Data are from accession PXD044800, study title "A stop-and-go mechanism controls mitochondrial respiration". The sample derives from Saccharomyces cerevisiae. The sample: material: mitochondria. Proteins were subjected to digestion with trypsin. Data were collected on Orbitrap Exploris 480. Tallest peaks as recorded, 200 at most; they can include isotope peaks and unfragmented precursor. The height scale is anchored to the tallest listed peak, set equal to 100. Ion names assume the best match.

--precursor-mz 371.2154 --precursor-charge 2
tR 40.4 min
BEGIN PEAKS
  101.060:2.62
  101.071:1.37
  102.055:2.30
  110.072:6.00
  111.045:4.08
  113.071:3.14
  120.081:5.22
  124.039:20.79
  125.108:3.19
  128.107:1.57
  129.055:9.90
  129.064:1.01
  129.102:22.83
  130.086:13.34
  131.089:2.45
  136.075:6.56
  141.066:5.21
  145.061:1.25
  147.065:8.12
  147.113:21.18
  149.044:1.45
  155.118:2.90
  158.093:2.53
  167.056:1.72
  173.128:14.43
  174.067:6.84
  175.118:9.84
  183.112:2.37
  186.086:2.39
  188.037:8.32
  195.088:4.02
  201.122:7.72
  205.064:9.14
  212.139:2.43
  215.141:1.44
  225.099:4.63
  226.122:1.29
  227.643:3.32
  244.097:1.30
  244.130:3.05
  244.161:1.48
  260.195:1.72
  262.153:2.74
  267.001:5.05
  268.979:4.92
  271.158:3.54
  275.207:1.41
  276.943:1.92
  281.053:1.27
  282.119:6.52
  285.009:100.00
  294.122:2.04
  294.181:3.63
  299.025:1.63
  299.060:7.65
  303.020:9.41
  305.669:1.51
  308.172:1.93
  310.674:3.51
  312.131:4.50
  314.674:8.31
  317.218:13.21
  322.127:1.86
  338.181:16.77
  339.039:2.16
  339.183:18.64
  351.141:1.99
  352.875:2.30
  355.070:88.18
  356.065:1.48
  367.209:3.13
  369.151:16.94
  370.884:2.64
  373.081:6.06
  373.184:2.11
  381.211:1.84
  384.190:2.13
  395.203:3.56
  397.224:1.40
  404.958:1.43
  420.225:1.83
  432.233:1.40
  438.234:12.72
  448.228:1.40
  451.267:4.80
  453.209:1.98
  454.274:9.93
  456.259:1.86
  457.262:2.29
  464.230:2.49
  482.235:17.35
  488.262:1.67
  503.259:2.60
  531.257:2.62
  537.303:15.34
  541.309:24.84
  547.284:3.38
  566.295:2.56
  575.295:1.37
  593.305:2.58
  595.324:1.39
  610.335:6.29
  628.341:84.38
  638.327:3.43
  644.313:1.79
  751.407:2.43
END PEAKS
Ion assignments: 147.113 is y1 | 260.195 is y2 | 317.218 is y3 | 454.274 is y4 | 227.643 is y4++ | 541.309 is y5 | 271.158 is y5++ | 628.341 is y6 | 314.674 is y6++ | 201.122 is b2 | 482.235 is b5 | 595.324 is b6 | 129.102 is y1-H2O | 130.086 is y1-NH3 | 262.153 is y5-H2O++ | 610.335 is y6-H2O | 305.669 is y6-H2O++ | 183.112 is b2-H2O | 173.128 is a2 | 282.119 is SHG internal | 308.172 is HGI internal | 312.131 is SSH internal | 369.151 is SSHG internal | 395.203 is SHGI internal | 110.072 is immonium H | 131.089 is y1-NH3 isotope
Candidate peptides: {"LSSHGIK": 0.99}
Precursor error: -2.5 ppm; Intensity explained: 37%; Cleavages seen: 6 of 6; Source protein: Mitochondrial inner membrane protein OXA1 (OXA1, P39952); Protein positions: 191-197; Cleavage: one end was not made by the enzyme